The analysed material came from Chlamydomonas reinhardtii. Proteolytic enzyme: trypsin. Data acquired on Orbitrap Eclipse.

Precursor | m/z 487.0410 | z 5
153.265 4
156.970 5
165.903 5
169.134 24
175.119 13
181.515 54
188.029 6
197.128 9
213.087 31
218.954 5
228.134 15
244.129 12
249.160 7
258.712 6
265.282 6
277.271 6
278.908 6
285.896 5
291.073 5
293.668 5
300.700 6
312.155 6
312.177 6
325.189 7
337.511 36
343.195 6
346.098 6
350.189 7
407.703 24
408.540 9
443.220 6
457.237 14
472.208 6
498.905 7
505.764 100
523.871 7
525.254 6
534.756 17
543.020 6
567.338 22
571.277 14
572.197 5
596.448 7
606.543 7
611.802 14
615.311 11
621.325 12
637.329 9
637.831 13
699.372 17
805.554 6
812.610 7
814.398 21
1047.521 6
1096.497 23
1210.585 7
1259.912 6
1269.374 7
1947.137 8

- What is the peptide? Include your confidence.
  #1 MGTADLTDKYLPDPVDKVC[Carbamidomethyl]HR	almost certain, 99%

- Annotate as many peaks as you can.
  int PV-CO	169.134
y_1	175.119
int PV	197.128
int PD	213.087
int DK	244.129
int DPV	312.155
y_2	312.177
y_8^3+	337.511
int VDK	343.195
y_5^2+	350.189
y_6^2+	407.703
y_7^2+	457.237
y_3	472.208
y_8^2+	505.764
y_4	571.277
y_10^2+	611.802
y_5	699.372
y_6	814.398
b_10	1096.497

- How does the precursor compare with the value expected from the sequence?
  The m/z should be 487.0407 in theory, so the error is +0.6 ppm.